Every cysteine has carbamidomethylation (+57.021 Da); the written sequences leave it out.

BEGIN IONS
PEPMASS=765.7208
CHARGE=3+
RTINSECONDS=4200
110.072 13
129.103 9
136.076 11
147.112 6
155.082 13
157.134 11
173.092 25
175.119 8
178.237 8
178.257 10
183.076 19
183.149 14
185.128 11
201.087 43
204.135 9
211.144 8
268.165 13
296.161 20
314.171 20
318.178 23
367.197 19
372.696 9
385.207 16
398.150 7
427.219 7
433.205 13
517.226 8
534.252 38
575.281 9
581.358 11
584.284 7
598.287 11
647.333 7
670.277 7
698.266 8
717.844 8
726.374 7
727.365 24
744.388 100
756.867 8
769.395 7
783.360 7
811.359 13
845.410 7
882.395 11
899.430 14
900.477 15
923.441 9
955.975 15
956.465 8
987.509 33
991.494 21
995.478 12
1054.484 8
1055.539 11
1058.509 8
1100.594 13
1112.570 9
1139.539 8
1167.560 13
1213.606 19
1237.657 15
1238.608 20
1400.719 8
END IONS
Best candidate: EAIALMEHYHISGVPITDNGK - 99%
Modified residues: none | Mass error: +1.8 ppm | Share of listed intensity explained: 72% | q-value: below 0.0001 | Precursor neutral mass: 2294.141 Da
Peaks accounted for: 147.112 [y1], 204.135 [y2], 318.178 [y3], 433.205 [y4], 534.252 [y5], 647.333 [y6], 744.388 [y7], 372.696 [y7^2+], 900.477 [y9], 987.509 [y10], 1100.594 [y11], 1237.657 [y12], 1400.719 [y13], 769.395 [y14^2+], 899.430 [y16^2+], 955.975 [y17^2+], 991.494 [y18^2+], 201.087 [b2], 314.171 [b3], 385.207 [b4], 1058.509 [b9], 598.287 [b10^2+], 129.103 [y1-H2O], 517.226 [y5-NH3], 726.374 [y7-H2O], 727.365 [y7-NH3], 183.076 [b2-H2O], 296.161 [b3-H2O], 367.197 [b4-H2O], 717.844 [b13-H2O^2+], 173.092 [a2], 157.134 [internal-AI-CO], 183.149 [internal-PI-CO], 185.128 [internal-AI], 211.144 [internal-PI], 398.150 [internal-MEH], 427.219 [internal-PITD], 110.072 [imm(H)], 136.076 [imm(Y)]

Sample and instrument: Source species: Moorella thermoacetica ATCC 39073. Sample details: strain: ATCC 39073. Enzyme used for proteolysis: trypsin. Fragment spectra were generated by HCD and measured on Orbitrap Fusion Lumos.